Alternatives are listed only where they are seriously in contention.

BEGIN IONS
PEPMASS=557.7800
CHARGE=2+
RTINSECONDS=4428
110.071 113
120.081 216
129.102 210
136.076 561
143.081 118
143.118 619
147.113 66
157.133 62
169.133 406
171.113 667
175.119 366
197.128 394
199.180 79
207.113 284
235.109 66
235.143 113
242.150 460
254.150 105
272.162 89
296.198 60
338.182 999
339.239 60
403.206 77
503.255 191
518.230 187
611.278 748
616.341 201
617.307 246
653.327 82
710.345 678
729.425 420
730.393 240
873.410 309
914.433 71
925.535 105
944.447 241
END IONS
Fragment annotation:
mz,ion
136.076,imm. Y
143.118,a2
171.113,b2
175.119,y1
207.113,internal AY-CO
235.109,internal AY
242.150,b3
338.182,y2
611.278,y5
710.345,y6
873.410,y7
944.447,y8
Proposed sequence: GLAYVGTDYR - very high, 99%
PTMs: none | Explained intensity: 61% | Cleavages seen: 6 of 9 | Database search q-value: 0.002 | Precursor neutral mass: 1113.545 Da | Residues whose order the peaks leave open: G1-L2, G6-D8

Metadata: Digestion of the proteins employed trypsin. Note that the instrument was Q Exactive.